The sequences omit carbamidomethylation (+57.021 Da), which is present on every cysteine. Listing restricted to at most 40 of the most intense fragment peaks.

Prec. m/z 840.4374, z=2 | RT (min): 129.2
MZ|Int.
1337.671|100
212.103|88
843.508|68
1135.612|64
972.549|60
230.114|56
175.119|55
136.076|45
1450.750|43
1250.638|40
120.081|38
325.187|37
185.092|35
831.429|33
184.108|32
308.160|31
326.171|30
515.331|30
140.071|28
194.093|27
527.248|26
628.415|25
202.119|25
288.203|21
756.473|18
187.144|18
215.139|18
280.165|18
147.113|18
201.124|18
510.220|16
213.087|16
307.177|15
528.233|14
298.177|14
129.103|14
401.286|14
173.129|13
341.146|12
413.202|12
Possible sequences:
- QTISDYESQINLLR, probability 0.99
Calculated mass: 1678.8526 Da
Precursor mass error: +4.5 ppm
Bonds covered: 12 of 13
Protein: Rootletin-like coiled-coil domain-containing protein (lfi-1, A0A5E4LWV7)
Residues: 894-907
Organism: Caenorhabditis elegans
Stretches of unproven order: Q1-T2
Marked peaks: {"y1 +R": 175.12, "y2 +L": 288.20, "y3 +L": 401.29, "y4 +N": 515.33, "y5 +I": 628.42, "y6 +Q": 756.47, "y7 +S": 843.51, "y8 +E": 972.55, "y9 +Y": 1135.61, "y10 +D": 1250.64, "y11 +S": 1337.67, "y12 +I": 1450.75, "b2 +QT": 230.11, "b2-H2O": 212.10, "b2-NH3": 213.09, "b3-H2O": 325.19, "b3-NH3": 326.17, "b4-NH3": 413.20, "b5-H2O": 527.25, "b5-NH3": 528.23, "a2": 202.12, "p-H2O++": 831.43, "internal IS-CO": 173.13, "internal TI-CO": 187.14, "internal IS": 201.12, "internal TI": 215.14, "imm Y": 136.08}

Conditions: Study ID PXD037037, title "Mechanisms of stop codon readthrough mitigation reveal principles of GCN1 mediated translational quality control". The study covers Caenorhabditis elegans and Homo sapiens. Protease for the digest: trypsin. Instrument = Q Exactive HF; fragmentation = HCD.